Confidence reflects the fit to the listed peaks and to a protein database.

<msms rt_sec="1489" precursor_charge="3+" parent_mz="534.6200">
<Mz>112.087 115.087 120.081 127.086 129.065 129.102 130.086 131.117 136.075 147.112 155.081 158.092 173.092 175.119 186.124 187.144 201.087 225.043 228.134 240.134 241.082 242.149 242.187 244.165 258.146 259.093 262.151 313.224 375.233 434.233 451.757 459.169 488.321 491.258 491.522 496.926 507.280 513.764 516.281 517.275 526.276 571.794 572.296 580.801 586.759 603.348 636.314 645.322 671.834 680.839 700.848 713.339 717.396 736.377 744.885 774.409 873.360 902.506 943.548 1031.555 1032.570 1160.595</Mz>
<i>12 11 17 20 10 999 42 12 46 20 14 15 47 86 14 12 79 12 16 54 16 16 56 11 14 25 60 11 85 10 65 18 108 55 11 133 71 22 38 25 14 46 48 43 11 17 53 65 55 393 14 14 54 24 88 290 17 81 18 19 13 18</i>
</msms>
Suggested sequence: LKAEEEKGNDLLSR, near certain, 99%
Modified residues: none
Elemental formula: C67H116N20O25
Calculated monoisotopic mass: 1600.8420 Da
Protein: Filamin A-interacting protein 1-like (FILIP1L, Q4L180)
Protein positions: 571-584
Protein's organism: Homo sapiens
Order taken from the database: none
Fragment ions:
112.09  immonium R-NH3
158.09  y1-NH3
173.09  internal AE-CO
175.12  y1
186.12  internal KG
201.09  internal AE
240.13  internal EK-H2O
241.08  internal EE-H2O
242.19  b2
258.15  internal EK
259.09  internal EE
262.15  y2
313.22  b3
375.23  y3
434.23  b8-H2O 2+
451.76  y8 2+
488.32  y4
491.26  b9-H2O 2+
496.93  y13 3+
507.28  y9-H2O 2+
516.28  y9 2+
571.79  y10-H2O 2+
572.30  y10-H2O 2+ 13C
580.80  y10 2+
603.35  y5
636.31  y11-H2O 2+
645.32  y11 2+
671.83  y12-H2O 2+
680.84  y12 2+
717.40  y6
736.38  y13-NH3 2+
744.89  y13 2+
774.41  y7
902.51  y8
1031.56  y9
1160.60  y10

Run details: The sample originates from Homo sapiens. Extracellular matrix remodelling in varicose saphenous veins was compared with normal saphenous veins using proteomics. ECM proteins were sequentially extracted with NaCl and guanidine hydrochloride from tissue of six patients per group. Experimental condition: material: saphenous vein tissue; clinical group: normal saphenous vein; extract: 4 M guanidine hydrochloride extract. Cleaved with trypsin. Frag. method: HCD.